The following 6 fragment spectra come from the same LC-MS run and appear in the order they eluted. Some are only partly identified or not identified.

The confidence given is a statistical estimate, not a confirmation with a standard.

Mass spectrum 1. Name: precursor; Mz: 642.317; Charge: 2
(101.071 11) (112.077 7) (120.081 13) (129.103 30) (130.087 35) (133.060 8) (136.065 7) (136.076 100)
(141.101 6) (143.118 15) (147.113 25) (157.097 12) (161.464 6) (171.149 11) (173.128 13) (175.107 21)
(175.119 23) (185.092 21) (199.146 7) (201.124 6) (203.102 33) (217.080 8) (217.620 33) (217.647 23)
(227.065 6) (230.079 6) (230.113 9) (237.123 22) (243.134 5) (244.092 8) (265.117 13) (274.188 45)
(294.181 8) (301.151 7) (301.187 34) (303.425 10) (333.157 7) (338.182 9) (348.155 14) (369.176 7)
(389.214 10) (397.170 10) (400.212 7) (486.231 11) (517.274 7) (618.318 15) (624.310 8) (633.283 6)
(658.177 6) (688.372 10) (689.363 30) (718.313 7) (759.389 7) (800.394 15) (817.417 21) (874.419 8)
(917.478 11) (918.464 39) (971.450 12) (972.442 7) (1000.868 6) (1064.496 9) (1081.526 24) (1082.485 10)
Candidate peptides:
  TTYTQATQN[Deamidated]VR (99%)
Peak assignments:
ion	m/z
imm. Y	136.076
y2	274.188
y8	918.464
b2	203.102
y6	689.363
y9	1081.526
y1	175.119
int. TY-CO	237.123
b2-H2O	185.092
y7	817.417
a2	175.107
y5	618.318
y7-NH3	800.394
b3-H2O	348.155
int. TY	265.117
imm. Q	101.071
y3	389.214
y9-NH3	1064.496
int. TQ	230.113
int. QN[Deamidated]	244.092
y7-H2O++	400.212
y5-NH3++	301.151
y4	517.274

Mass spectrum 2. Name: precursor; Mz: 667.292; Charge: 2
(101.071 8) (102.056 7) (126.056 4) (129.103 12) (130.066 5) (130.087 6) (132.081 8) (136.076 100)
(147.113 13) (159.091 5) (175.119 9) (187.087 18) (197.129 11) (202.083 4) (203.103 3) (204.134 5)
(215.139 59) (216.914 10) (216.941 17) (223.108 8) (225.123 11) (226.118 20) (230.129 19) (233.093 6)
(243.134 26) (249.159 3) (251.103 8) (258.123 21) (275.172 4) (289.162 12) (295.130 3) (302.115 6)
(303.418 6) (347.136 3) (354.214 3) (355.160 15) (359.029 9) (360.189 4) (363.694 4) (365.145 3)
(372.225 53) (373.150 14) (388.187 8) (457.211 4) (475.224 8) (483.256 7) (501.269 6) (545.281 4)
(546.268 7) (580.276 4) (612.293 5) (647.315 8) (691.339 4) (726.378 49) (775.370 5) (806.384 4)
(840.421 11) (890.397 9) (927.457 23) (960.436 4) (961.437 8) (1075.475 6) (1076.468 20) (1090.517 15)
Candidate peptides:
  AWDADQTAAN[Deamidated]NR (95%)
Peak assignments:
ion	m/z
b2	258.123
y10	1076.468
a2	230.129
b3	373.150
y2	289.162
y8	890.397
y1	175.119
y6	647.315
y7++	388.187
imm. Q	101.071
y4	475.224
y9	961.437
y5	546.268
y7	775.370
imm. W	159.091

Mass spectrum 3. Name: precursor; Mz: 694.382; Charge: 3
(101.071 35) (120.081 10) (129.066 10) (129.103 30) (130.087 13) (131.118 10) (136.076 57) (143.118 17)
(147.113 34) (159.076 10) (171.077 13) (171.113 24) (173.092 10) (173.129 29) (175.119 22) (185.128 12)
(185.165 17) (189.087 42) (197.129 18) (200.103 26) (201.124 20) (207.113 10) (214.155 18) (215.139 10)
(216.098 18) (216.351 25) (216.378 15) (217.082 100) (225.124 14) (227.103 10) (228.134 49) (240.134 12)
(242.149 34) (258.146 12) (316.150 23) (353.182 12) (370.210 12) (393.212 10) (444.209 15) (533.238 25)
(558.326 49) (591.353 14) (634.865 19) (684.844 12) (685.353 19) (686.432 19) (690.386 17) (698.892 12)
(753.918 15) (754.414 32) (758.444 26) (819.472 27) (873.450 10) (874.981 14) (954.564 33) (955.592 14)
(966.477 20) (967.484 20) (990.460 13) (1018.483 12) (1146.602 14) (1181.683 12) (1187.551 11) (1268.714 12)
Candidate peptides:
  SEVQLQQSGPELVKPGASVK (90%)
Peak assignments:
ion	m/z
b2	217.082
y6	558.326
a2	189.087
imm. Q	101.071
y1	147.113
y15-NH3++	754.414
y1-H2O	129.103
y16++	819.472
b3	316.150
b6	685.353
y13++	634.865
int. GAS	216.098
y14-NH3++	690.386
y15-H2O++	753.918
b4	444.209
y12++	591.353
y17-NH3++	874.981
y1-NH3	130.087
int. ASV	258.146
int. ASV-H2O	240.134
int. QLQ	370.210
y12	1181.683
y14++	698.892
y13	1268.714

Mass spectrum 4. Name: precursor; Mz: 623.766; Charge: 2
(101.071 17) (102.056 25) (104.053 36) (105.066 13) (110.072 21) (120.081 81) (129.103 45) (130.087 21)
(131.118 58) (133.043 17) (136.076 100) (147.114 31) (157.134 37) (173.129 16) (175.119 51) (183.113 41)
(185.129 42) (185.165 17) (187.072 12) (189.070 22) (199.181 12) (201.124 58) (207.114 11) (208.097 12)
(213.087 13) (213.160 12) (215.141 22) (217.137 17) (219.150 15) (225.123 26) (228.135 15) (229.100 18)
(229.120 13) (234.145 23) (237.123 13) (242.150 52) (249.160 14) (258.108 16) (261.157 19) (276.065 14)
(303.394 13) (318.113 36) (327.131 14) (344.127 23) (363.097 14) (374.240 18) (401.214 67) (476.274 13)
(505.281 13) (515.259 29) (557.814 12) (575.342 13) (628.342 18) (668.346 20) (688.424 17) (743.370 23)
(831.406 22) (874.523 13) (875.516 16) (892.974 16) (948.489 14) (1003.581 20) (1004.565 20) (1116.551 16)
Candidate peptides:
  C[Pyro-carbamidomethyl]LSC[Carbamidomethyl]DLNPER (40%)
  other (60%)
Peak assignments:
ion	m/z
y3	401.214
y1	175.119
y4	515.259
imm. E	102.056
b3	344.127
y6	743.370
y5	628.342
a2	229.100
imm. C(cam)	133.043

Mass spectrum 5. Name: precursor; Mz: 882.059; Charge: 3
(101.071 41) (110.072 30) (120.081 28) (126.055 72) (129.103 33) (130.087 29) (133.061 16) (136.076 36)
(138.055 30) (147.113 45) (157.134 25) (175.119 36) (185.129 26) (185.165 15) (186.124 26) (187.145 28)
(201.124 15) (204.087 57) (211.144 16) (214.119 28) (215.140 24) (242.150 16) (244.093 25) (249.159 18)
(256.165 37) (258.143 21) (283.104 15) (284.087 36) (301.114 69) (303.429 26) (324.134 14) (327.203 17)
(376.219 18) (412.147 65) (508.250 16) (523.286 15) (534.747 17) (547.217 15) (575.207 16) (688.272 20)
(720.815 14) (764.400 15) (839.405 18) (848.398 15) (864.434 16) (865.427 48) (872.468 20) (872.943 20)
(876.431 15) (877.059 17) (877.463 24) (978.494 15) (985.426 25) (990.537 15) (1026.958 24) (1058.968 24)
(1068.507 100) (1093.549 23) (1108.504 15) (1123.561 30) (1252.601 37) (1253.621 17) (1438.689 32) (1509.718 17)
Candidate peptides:
  QGDQYS[HexNAc]C[Carbamidomethyl]MVGHEALPMNFTQK (15%)
  QGDQYSC[Carbamidomethyl]MVGHEALPMN[HexNAc]FTQK (10%)
  other (75%)
Peak assignments for the leading candidate:
ion	m/z
b3	301.114
b4-NH3	412.147
y7	865.427
y1	147.113
a1	101.071
b3-NH3	284.087
imm. Y	136.076
y1-H2O	129.103
imm. H	110.072
y1-NH3	130.087
imm. F	120.081
y16++	1026.958
y2-NH3	258.143
y3	376.219
b5-NH3	575.207
y4	523.286
y17++	1108.504
b3-H2O	283.104
y8	978.494
y7-NH3	848.398

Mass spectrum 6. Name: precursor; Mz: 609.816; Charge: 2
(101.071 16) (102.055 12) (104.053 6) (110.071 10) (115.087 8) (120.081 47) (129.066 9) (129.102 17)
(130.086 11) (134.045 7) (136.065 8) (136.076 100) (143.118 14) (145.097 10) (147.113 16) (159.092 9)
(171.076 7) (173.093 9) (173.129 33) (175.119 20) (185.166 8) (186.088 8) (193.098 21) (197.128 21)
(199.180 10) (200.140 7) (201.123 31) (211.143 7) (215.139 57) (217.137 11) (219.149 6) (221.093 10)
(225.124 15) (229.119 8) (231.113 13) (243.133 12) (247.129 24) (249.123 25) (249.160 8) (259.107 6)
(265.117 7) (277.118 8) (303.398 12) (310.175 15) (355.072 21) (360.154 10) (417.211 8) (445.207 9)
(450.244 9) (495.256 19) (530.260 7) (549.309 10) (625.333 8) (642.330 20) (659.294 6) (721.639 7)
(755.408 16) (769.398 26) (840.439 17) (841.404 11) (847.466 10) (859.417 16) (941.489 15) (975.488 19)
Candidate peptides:
  QFTAGYVQFR via the M+2 peak (90%)
Peak assignments:
ion	m/z
imm. Y	136.076
imm. F	120.081
y6	769.398
y1	175.119
y7	840.439
a1	101.071
y8	941.489
b3-NH3	360.154
y4	549.309
y3	450.244
b2-NH3	259.107

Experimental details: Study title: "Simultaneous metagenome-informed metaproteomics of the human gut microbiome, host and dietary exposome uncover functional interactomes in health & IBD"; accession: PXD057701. Organisms in this study: Homo sapiens and Mus musculus. Peptides were generated by digestion with trypsin. The method of fragmentation was HCD.